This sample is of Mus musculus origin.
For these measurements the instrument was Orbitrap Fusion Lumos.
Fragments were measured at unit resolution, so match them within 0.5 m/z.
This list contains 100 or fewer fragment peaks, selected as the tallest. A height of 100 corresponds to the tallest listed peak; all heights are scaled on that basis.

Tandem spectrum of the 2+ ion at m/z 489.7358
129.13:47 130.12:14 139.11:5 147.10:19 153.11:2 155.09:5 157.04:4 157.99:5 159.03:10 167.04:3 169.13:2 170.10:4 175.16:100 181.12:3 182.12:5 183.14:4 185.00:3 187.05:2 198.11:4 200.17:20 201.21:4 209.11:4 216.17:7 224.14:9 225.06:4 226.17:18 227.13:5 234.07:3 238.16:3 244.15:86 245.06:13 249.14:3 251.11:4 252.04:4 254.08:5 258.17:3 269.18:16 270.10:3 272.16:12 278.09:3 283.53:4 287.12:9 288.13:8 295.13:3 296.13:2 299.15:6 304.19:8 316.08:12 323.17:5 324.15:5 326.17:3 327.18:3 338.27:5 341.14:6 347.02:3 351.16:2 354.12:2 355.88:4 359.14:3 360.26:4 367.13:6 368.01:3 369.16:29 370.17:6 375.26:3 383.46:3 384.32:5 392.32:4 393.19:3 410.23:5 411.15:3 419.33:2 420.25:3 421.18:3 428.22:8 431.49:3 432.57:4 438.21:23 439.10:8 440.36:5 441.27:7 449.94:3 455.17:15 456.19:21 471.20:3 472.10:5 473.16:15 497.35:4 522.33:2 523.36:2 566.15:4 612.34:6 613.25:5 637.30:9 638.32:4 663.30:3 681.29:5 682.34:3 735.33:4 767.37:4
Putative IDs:
1. AKS(ph)PGVDPK, 0.85
2. LPSPELS(ph)R, 0.10
Modifications: phosphorylation on S3 | Molecular formula: C39H68N11O16P | Theoretical neutral mass: 977.4583 Da | Matched intensity: 31% | Measured neutral mass: 977.457 Da | Stretches of unproven order: A1-K2, P4-V6
Fragment annotation for the leading candidate: 244.15 [y2], 129.13 [y1-H2O], 200.17 [b2], 147.10 [y1], 226.17 [y2-H2O], 269.18 [b3-H3PO4], 637.30 [b7-H3PO4], 612.34 [y6], 367.13 [b3], 681.29 [y7-H3PO4], 182.12 [b2-H2O], 735.33 [b7], 638.32 [b7-H3PO4 isotope], 359.14 [y3], 522.33 [b6-H3PO4]